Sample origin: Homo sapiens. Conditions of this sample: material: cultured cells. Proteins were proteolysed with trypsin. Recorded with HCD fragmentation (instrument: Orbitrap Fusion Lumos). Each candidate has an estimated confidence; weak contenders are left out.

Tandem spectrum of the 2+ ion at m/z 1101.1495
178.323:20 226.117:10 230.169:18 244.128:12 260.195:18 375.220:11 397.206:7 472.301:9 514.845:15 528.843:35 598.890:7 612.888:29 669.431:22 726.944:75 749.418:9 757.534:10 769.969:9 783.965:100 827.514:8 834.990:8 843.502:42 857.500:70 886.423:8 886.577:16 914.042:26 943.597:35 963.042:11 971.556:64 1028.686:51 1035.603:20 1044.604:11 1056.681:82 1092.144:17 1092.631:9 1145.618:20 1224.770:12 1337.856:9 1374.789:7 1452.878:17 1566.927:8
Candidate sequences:
#1 GLK[TMT6plex]EGIPALDNFLDK[TMT6plex]L (prob. 55%)
#2 [TMT6plex]-LENK[TMT6plex]LTLLGATGIEDR (prob. 15%)
Another sequence also explains some of the peaks.
Measured neutral mass: 2200.284 Da
Peak labels under the best match: 230.169 -> whole tag, 827.514 -> b6, 1035.603 -> b15++, 1092.144 -> precursor-H2O++, 1092.631 -> precursor-NH3++, 1374.789 -> y10